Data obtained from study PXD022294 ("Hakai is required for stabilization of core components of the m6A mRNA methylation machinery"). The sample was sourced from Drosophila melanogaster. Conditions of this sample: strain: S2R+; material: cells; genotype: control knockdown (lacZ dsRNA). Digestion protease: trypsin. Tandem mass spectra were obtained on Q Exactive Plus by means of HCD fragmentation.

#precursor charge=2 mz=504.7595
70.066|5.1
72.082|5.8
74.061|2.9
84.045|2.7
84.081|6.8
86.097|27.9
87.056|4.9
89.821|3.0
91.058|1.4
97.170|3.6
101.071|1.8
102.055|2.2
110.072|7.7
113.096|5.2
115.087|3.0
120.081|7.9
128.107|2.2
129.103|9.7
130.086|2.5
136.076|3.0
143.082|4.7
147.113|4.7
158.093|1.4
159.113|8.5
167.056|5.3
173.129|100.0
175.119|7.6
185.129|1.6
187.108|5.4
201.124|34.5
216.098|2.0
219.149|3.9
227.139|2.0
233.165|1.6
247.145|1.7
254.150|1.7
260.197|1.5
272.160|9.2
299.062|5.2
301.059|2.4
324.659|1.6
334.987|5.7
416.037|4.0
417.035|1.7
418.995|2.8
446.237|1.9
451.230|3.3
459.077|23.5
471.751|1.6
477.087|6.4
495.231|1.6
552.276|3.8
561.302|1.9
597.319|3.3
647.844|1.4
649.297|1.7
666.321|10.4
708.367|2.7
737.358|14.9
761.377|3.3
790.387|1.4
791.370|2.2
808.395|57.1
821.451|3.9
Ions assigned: {"173.129": "a2", "808.395": "y7", "201.124": "b2", "86.097": "imm. L/I", "737.358": "y6", "666.321": "y5", "272.160": "b3", "120.081": "imm. F", "175.119": "y1", "87.056": "imm. N", "143.082": "internal AA", "552.276": "y4", "451.230": "y3", "115.087": "internal AA-CO", "74.061": "imm. T", "84.045": "imm. E-H2O", "102.055": "imm. E", "791.370": "y7-NH3", "216.098": "internal NT", "254.150": "b3-H2O", "649.297": "y5-NH3", "324.659": "y5-H2O^2+", "185.129": "internal IA", "790.387": "y7-H2O", "158.093": "y1-NH3"}
Proposed sequence: SIAANTFER
Certainty: high, 99%
Modifications: none | Elemental formula: C43H69N13O15 | Precursor mass error: +0.8 ppm | Matched intensity: 65% | Bond coverage: 6 of 8 | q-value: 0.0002 | Species: Drosophila melanogaster | Observed mass: 1007.504 Da | Order not fixed by the main ion series: S1-I2, F7-E8